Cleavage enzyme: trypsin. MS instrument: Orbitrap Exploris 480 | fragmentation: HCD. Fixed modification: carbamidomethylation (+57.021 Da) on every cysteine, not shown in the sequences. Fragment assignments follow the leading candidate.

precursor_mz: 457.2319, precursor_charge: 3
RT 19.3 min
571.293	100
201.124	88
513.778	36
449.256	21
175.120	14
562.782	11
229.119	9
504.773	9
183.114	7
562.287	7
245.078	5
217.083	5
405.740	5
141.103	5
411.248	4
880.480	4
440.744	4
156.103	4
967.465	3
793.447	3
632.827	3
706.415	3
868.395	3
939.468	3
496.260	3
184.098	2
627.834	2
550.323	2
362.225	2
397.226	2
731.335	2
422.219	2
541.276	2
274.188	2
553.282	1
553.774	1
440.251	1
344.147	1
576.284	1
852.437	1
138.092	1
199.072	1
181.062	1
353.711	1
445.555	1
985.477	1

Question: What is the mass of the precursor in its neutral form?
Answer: Computed: 1368.674 Da. Method: (m/z − 1.00728) × 3.

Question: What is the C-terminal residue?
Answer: Arginine [R].

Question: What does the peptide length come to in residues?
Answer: Residue count: 12.

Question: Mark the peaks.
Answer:
* 175.12 = y1 +R
* 274.19 = y2 +V
* 411.25 = y3 +H
* 362.23 = y6++ +GVR
* 405.74 = y7++ +S
* 449.26 = y8++ +S
* 513.78 = y9++ +E
* 571.29 = y10++ +D
* 627.83 = y11++ +L
* 229.12 = b2 +DL
* 344.15 = b3 +D
* 550.32 = y4-NH3
* 706.42 = y6-NH3
* 353.71 = y6-NH3++
* 793.45 = y7-NH3
* 397.23 = y7-NH3++
* 880.48 = y8-NH3
* 440.25 = y8-H2O++
* 440.74 = y8-NH3++
* 504.77 = y9-H2O++
* 562.29 = y10-H2O++
* 562.78 = y10-NH3++
* 201.12 = a2
* 199.07 = internal ES-H2O
* 217.08 = internal ES
* 245.08 = internal DE

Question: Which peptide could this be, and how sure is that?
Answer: DLDESSGVRHVR
Posterior probability: 0.99

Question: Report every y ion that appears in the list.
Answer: y1, y2, y3, y6, y7, y8, y9, y10 and y11.

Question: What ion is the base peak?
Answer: m/z 571.293 is y10++: the last 10 residues (DESSGVRHVR), charge 2+.

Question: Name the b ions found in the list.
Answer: b2 and b3.